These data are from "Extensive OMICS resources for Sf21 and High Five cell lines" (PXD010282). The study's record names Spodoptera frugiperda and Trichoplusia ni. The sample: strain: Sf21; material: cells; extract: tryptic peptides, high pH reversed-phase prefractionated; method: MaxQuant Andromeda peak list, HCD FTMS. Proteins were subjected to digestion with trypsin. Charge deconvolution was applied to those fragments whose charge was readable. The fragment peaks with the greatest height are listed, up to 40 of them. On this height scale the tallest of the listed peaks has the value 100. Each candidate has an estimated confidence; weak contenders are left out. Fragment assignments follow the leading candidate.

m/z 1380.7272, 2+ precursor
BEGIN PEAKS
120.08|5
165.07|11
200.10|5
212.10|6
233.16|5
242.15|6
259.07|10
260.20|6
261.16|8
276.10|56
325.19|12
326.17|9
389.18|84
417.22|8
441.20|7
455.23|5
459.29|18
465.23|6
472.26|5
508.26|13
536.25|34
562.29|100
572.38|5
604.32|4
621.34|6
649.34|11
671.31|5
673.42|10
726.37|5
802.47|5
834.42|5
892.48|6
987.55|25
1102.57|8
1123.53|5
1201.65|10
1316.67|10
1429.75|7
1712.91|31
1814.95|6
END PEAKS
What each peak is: imm. F = 120.08, int. AQ = 200.10, b2-CH4SO = 212.10, int. LF-CO = 233.16, int. QL = 242.15, b2-NH3 = 259.07, y2 = 260.20, int. LF = 261.16, b2 = 276.10, b3-CH4SO = 325.19, b3 = 389.18, y4 = 459.29, a4 = 508.26, b4 = 536.25, y5 = 572.38, a5 = 621.34, b5 = 649.34, y6 = 673.42, y7 = 802.47, b7 = 834.42, y9 = 987.55, y10 = 1102.57, y11 = 1201.65, y12 = 1316.67, y13 = 1429.75, y16 = 1712.91
Leading candidate: M(+15.99)QLFIQGLTPSVLDVDGQETIAQIK
Match probability: 0.99
Molecular formula: C122H202N30O40S
Calculated monoisotopic mass: 2759.4415 Da
Precursor error: -0.6 ppm
Share of listed intensity explained: 69%
Cleavages seen: 16 of 24
Residues the ladder does not order: M1-Q2, Q6-G7, L8-T9, P10-V12, G17-Q18, A22-Q23, I24-K25